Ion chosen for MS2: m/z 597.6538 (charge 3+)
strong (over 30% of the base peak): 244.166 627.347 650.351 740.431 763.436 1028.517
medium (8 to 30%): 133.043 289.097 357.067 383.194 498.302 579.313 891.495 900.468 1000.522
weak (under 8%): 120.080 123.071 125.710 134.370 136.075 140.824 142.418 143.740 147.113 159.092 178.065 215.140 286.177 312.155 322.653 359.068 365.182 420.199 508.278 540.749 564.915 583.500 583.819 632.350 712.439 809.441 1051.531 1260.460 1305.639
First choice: RLIDEIC[+57.0215]QIAAYTPK
ID confidence: almost certain, 99%
Other contenders: nothing close
Elemental formula: C79H131N21O24S; Calculated monoisotopic mass: 1789.9397 Da; Error: -0.0 ppm; Matched intensity: 80%; Bond coverage: 10 of 14; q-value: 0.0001; Precursor neutral mass: 1789.940 Da
Ion assignments:
133.04,Imm-C(cam)
136.08,Imm-Y
147.11,y(1)
244.17,y(2)
289.10,internal C[+57.0215]Q
498.30,b(4)
508.28,y(4)
579.31,y(5)
627.35,b(5)
650.35,y(6)
712.44,a(6)
740.43,b(6)
763.44,y(7)
891.50,y(8)
900.47,b(7)
1000.52,a(8)
1028.52,b(8)
1051.53,y(9)

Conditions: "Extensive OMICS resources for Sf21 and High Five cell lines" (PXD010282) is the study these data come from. Species listed for the study: Spodoptera frugiperda and Trichoplusia ni. The sample: strain: High Five; material: cells; extract: tryptic peptides, high pH reversed-phase prefractionated; method: MaxQuant Andromeda peak list, HCD FTMS. Proteolysis was carried out with trypsin. Multiply charged fragments may be listed at their singly charged m/z, since the data were charge-deconvoluted.